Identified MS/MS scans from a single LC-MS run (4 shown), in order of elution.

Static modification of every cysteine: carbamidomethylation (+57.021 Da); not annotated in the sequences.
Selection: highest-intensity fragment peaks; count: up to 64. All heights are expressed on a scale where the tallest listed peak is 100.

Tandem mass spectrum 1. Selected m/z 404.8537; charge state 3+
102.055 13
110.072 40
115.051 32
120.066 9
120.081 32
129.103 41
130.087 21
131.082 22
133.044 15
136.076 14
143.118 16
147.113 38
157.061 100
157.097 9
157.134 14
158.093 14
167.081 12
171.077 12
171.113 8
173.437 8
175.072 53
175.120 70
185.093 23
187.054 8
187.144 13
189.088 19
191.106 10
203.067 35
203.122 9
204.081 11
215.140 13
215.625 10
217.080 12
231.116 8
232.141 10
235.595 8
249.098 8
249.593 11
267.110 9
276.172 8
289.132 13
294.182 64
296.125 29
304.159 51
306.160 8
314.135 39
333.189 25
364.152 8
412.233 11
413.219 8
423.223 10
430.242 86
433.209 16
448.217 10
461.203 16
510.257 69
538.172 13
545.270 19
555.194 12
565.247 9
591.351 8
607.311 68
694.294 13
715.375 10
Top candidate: CAEHGIDPTGR [99%]
Neutral mass: 1211.539 Da
Annotated peaks:
102.055 13 imm E
110.072 40 imm H
115.051 32 ?
120.066 9 ?
120.081 32 ?
129.103 41 ?
130.087 21 ?
131.082 22 ?
133.044 15 a1+
136.076 14 ?
143.118 16 ?
147.113 38 ?
157.061 100 ?
157.097 9 ?
157.134 14 ?
158.093 14 y1-NH3+
167.081 12 ?
171.077 12 ?
171.113 8 ?
173.437 8 ?
175.072 53 ?
175.120 70 y1+
185.093 23 ?
187.054 8 ?
187.144 13 ?
189.088 19 ?
191.106 10 ?
203.067 35 ?
203.122 9 ?
204.081 11 a2+
215.140 13 ?
215.625 10 y4++
217.080 12 ?
231.116 8 ?
232.141 10 y2+
235.595 8 ?
249.098 8 ?
249.593 11 b4++
267.110 9 ?
276.172 8 ?
289.132 13 ?
294.182 64 ?
296.125 29 int DPT-H2O
304.159 51 ?
306.160 8 ?
314.135 39 int DPT
333.189 25 y3+
364.152 8 ?
412.233 11 y4-H2O+
413.219 8 y4-NH3+
423.223 10 ?
430.242 86 y4+
433.209 16 ?
448.217 10 ?
461.203 16 ?
510.257 69 ?
538.172 13 ?
545.270 19 y5+
555.194 12 b5+
565.247 9 ?
591.351 8 ?
607.311 68 ?
694.294 13 ?
715.375 10 y7+

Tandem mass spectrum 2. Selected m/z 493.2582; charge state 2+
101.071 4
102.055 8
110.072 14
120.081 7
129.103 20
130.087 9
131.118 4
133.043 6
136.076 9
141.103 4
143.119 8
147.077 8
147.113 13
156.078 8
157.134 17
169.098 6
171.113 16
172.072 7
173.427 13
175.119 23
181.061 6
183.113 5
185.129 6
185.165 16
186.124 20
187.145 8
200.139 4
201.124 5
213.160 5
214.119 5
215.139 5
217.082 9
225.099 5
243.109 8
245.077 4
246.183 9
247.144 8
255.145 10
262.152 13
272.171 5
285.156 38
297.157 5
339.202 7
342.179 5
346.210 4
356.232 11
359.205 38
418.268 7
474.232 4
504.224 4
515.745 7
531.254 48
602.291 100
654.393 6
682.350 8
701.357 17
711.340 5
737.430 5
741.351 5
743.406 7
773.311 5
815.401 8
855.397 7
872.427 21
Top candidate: LGNVAGDSPR [99%]
Neutral mass: 984.502 Da
Annotated peaks:
101.071 4 ?
102.055 8 ?
110.072 14 ?
120.081 7 ?
129.103 20 ?
130.087 9 ?
131.118 4 ?
133.043 6 ?
136.076 9 ?
141.103 4 ?
143.119 8 a2+
147.077 8 ?
147.113 13 ?
156.078 8 ?
157.134 17 ?
169.098 6 ?
171.113 16 b2+
172.072 7 int GN
173.427 13 ?
175.119 23 y1+
181.061 6 ?
183.113 5 ?
185.129 6 ?
185.165 16 ?
186.124 20 int NV-CO
187.145 8 ?
200.139 4 ?
201.124 5 ?
213.160 5 ?
214.119 5 int NV
215.139 5 ?
217.082 9 ?
225.099 5 ?
243.109 8 ?
245.077 4 ?
246.183 9 ?
247.144 8 ?
255.145 10 y2-NH3+
262.152 13 ?
272.171 5 y2+
285.156 38 b3+
297.157 5 ?
339.202 7 ?
342.179 5 y3-NH3+
346.210 4 ?
356.232 11 ?
359.205 38 y3+
418.268 7 ?
474.232 4 y4+
504.224 4 ?
515.745 7 ?
531.254 48 y5+
602.291 100 y6+
654.393 6 ?
682.350 8 ?
701.357 17 y7+
711.340 5 ?
737.430 5 ?
741.351 5 ?
743.406 7 ?
773.311 5 ?
815.401 8 y8+
855.397 7 y9-NH3+
872.427 21 y9+

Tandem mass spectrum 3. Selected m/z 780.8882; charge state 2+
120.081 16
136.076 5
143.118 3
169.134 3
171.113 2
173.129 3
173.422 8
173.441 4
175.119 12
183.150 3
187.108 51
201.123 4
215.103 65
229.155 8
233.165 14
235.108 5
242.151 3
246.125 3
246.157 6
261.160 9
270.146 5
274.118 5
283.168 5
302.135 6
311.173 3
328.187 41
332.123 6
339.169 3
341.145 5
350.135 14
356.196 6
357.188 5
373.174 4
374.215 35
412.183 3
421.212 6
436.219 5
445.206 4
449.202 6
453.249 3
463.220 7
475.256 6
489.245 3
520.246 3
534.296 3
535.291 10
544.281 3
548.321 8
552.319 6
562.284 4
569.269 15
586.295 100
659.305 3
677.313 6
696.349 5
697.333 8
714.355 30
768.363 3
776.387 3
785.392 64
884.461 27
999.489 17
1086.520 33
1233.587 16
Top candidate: DVIFSDVAQPDQAR [99%]
Neutral mass: 1559.762 Da
Annotated peaks:
120.081 16 imm F
136.076 5 ?
143.118 3 int VA-CO
169.134 3 ?
171.113 2 int VA
173.129 3 ?
173.422 8 ?
173.441 4 ?
175.119 12 y1+
183.150 3 ?
187.108 51 a2+
201.123 4 ?
215.103 65 b2+
229.155 8 ?
233.165 14 int IF-CO
235.108 5 int FS
242.151 3 ?
246.125 3 ?
246.157 6 y2+
261.160 9 int IF
270.146 5 ?
274.118 5 ?
283.168 5 ?
302.135 6 int SDV
311.173 3 ?
328.187 41 b3+
332.123 6 int FSD-H2O
339.169 3 ?
341.145 5 int QPD
350.135 14 int FSD
356.196 6 ?
357.188 5 y3-NH3+
373.174 4 int SDVA
374.215 35 y3+
412.183 3 int AQPD
421.212 6 ?
436.219 5 ?
445.206 4 ?
449.202 6 int FSDV
453.249 3 ?
463.220 7 int IFSD
475.256 6 b4+
489.245 3 y4+
520.246 3 ?
534.296 3 a5+
535.291 10 ?
544.281 3 b5-H2O+
548.321 8 ?
552.319 6 ?
562.284 4 b5+
569.269 15 y5-NH3+
586.295 100 y5+
659.305 3 b6-H2O+
677.313 6 b6+
696.349 5 y6-H2O+
697.333 8 y6-NH3+
714.355 30 y6+
768.363 3 y7-NH3+
776.387 3 b7+
785.392 64 y7+
884.461 27 y8+
999.489 17 y9+
1086.520 33 y10+
1233.587 16 y11+

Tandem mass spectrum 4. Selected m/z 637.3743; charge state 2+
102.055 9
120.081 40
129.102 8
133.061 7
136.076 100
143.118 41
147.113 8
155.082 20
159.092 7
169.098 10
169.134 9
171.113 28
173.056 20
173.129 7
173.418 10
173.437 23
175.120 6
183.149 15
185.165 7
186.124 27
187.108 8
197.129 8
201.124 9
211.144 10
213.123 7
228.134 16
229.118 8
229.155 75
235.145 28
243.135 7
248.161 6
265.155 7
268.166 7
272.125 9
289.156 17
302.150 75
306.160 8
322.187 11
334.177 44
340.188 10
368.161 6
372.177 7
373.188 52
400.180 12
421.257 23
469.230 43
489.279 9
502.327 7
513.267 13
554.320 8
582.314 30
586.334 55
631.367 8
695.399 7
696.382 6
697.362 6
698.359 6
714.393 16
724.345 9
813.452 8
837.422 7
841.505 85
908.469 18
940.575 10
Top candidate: AVYVPIEEILK [99%]
Neutral mass: 1272.734 Da
Annotated peaks:
102.055 9 imm E
120.081 40 ?
129.102 8 y1-H2O+
133.061 7 ?
136.076 100 imm Y
143.118 41 a2+
147.113 8 y1+
155.082 20 ?
159.092 7 ?
169.098 10 ?
169.134 9 ?
171.113 28 b2+
173.056 20 ?
173.129 7 ?
173.418 10 ?
173.437 23 ?
175.120 6 ?
183.149 15 ?
185.165 7 ?
186.124 27 ?
187.108 8 ?
197.129 8 ?
201.124 9 ?
211.144 10 ?
213.123 7 ?
228.134 16 ?
229.118 8 ?
229.155 75 ?
235.145 28 ?
243.135 7 ?
248.161 6 ?
265.155 7 ?
268.166 7 ?
272.125 9 ?
289.156 17 ?
302.150 75 ?
306.160 8 ?
322.187 11 ?
334.177 44 b3+
340.188 10 int PIE
368.161 6 ?
372.177 7 int IEE
373.188 52 ?
400.180 12 ?
421.257 23 y7++
469.230 43 int PIEE
489.279 9 ?
502.327 7 y4+
513.267 13 ?
554.320 8 ?
582.314 30 int PIEEI
586.334 55 ?
631.367 8 y5+
695.399 7 int PIEEIL
696.382 6 ?
697.362 6 ?
698.359 6 ?
714.393 16 ?
724.345 9 ?
813.452 8 ?
837.422 7 ?
841.505 85 y7+
908.469 18 ?
940.575 10 y8+

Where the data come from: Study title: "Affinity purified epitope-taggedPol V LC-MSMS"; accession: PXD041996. Taxonomy: Arabidopsis thaliana. RNA polymerase V was affinity purified from an Arabidopsis thaliana T87 cell line stably expressing FLAG-tagged NRPE1 and analysed by LC-MS/MS to confirm its subunit composition, supporting a cryo-EM structure of the Pol V elongation complex bound to KTF1. A single run was acquired. Recorded for this sample: strain: T87 cell line; material: cultured cells; genotype: stably expressing 3xFLAG-10xHis-NRPE1 and GFP; extract: anti-FLAG affinity purified Pol V complex; medium: JPL3 medium. The digesting enzyme was trypsin. The instrument in this experiment was Q Exactive; ions were fragmented by HCD.